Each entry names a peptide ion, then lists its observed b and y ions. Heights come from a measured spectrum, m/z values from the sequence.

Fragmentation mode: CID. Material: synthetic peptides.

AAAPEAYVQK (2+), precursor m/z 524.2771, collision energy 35
214.119 10% = b3
374.240 2% = y3
417.721 100% = y7++
440.214 1% = b5
453.240 66% = y8++
511.251 3% = b6
537.303 4% = y4
608.340 2% = y5
674.314 2% = b7
737.383 2% = y6
773.383 2% = b8
834.436 43% = y7
901.441 3% = b9
905.473 7% = y8

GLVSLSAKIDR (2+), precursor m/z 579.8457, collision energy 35
171.113 3% = b2
175.119 9% = y1
270.181 7% = b3
290.146 5% = y2
345.201 6% = y6++
357.213 8% = b4
401.743 6% = y7++
403.230 18% = y3
435.276 1% = b9++
445.259 57% = y8++
470.297 5% = b5
494.793 78% = y9++
531.325 21% = y4
551.335 5% = y10++
557.329 3% = b6
602.362 32% = y5
628.366 2% = b7
689.394 100% = y6
756.461 2% = b8
802.478 28% = y7
869.545 5% = b9
889.510 67% = y8
984.572 23% = b10
988.579 12% = y9

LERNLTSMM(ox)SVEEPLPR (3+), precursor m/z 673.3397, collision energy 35
200.121 2% = b3++
241.658 3% = y4++
243.134 2% = b2
272.172 16% = y2
313.685 2% = b5++
385.256 5% = y3
399.235 5% = b3
407.725 2% = b7++
420.235 5% = y7++
463.751 5% = y8++
473.245 9% = b8++
482.309 53% = y4
513.278 5% = b4
537.268 21% = y9++
546.762 17% = b9++
590.278 21% = b10++
602.789 16% = y10++
611.351 41% = y5
626.362 22% = b5
639.813 62% = b11++
646.305 41% = y11++
696.828 10% = y12++
704.334 26% = b12++
727.410 21% = b6
740.394 100% = y6
753.371 5% = y13++
768.855 53% = b13++
810.392 7% = y14++
814.442 19% = b7
817.382 9% = b14++
839.462 19% = y7
873.924 16% = b15++
888.443 16% = y15++
922.450 9% = b16++
926.494 26% = y8
945.482 17% = b8
952.964 5% = y16++
1073.530 7% = y9
1092.518 5% = b9
1179.550 3% = b10
1278.618 5% = b11

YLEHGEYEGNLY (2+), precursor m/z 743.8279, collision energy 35
295.165 5% = y2
466.230 2% = y4
543.256 1% = b4
595.272 3% = y5
596.749 28% = b10++
653.291 100% = b11++
729.320 6% = b6
758.336 2% = y6
892.384 9% = b7
1021.426 13% = b8
1078.448 3% = b9
1192.491 19% = b10
1305.575 5% = b11

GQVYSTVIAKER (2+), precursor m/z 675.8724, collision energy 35
285.156 22% = b3
304.162 10% = y2
358.227 2% = y6++
408.751 4% = y7++
432.257 22% = y3
448.219 8% = b4
452.267 9% = y8++
503.294 50% = y4
524.295 8% = b10++
533.798 78% = y9++
535.251 6% = b5
583.332 100% = y10++
588.817 6% = b11++
616.378 66% = y5
636.299 8% = b6
647.362 19% = y11++
715.446 31% = y6
735.367 7% = b7
816.494 41% = y7
848.451 4% = b8
903.526 94% = y8
919.488 4% = b9
1047.583 1% = b10
1066.589 77% = y9
1165.658 32% = y10
1176.626 11% = b11